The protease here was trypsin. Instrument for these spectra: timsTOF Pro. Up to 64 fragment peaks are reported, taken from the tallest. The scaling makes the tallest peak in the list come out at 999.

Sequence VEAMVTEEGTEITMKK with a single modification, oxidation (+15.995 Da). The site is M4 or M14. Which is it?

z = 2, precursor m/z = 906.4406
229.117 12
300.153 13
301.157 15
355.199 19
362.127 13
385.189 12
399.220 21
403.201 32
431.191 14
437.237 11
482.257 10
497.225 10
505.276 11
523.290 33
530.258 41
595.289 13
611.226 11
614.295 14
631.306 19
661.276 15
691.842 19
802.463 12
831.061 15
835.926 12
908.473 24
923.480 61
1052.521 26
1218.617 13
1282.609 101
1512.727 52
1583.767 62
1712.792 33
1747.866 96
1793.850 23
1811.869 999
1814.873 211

The fragment evidence, b5 at 530.258, y8 at 923.480 and y11 at 1282.609, agrees with M14 but not with M4. It sits on M14: VEAMVTEEGTEITM[Oxidation]KK.

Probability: 99%
Fragment annotation: 523.290 (y4), 923.480 (y8), 1052.521 (y9), 1282.609 (y11), 1512.727 (y13), 1583.767 (y14), 1712.792 (y15), 229.117 (b2), 300.153 (b3), 431.191 (b4), 530.258 (b5), 631.306 (b6), 505.276 (y4-H2O), 802.463 (y7-CH4SO), 1218.617 (y11-CH4SO), 403.201 (a4), 1811.869 (precursor)